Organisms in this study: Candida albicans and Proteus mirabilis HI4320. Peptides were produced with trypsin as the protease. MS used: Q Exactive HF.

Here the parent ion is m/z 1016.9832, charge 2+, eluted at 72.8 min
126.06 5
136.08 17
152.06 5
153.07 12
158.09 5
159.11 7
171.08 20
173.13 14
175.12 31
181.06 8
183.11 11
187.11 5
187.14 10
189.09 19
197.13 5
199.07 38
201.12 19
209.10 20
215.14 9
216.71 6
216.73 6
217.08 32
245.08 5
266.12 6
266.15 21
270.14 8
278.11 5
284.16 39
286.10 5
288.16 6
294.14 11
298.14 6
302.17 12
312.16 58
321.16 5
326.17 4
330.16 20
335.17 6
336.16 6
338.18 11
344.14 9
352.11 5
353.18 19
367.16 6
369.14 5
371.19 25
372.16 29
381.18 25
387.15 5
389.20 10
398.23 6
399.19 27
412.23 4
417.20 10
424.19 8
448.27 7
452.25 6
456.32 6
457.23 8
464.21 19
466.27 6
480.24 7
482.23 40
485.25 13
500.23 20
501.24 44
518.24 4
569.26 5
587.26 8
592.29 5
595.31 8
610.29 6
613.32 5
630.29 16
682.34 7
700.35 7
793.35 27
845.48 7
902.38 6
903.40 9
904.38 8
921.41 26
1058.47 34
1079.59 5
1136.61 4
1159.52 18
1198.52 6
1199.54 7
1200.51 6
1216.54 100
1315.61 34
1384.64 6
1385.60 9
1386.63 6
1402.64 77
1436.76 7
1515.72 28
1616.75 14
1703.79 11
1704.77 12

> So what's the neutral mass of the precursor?
That works out to 2031.952 Da: (m/z − 1.00728) × 2.

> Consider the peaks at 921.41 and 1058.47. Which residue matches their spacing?
The two peaks differ by 137.06; this matches histidine (H), residue mass 137.06.

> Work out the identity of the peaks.
1216.54 -> y9; 1402.64 -> y11; 312.16 -> b3-18; 501.24 -> y3; 199.07 -> b2-18; 1315.61 -> y10; 1058.47 -> y7; 217.08 -> b2; 175.12 -> y1; 1515.72 -> y12; 793.35 -> y5; 399.19 -> b4-18; 921.41 -> y6; 500.23 -> b5-18; 330.16 -> b3; 189.09 -> a2; 201.12 -> int SL; 1159.52 -> y8; 136.08 -> Y immonium; 630.29 -> y4; 173.13 -> int SL-28; 302.17 -> a3; 183.11 -> int SL-18; 338.18 -> y2; 1703.79 -> y14; 417.20 -> b4; 187.14 -> int TL-28; 389.20 -> a4; 1385.60 -> y11-17; 903.40 -> y6-18; 215.14 -> int TL; 270.14 -> int SLS-18; 424.19 -> int GTHQ; 904.38 -> y6-17; 700.35 -> b7-18; 159.11 -> int SV-28; 1198.52 -> y9-18; 288.16 -> int SLS; 1384.64 -> y11-18; 266.12 -> int HQ; 321.16 -> y2-17; 197.13 -> int TL-18; 158.09 -> y1-17; 187.11 -> int SV; 613.32 -> b6-18; 518.24 -> b5

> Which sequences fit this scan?
ESLSTLSVGTHQYEYYR, almost certain, 99%

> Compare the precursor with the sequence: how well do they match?
Against the calculated m/z of 1016.9842, the error is -1.0 ppm.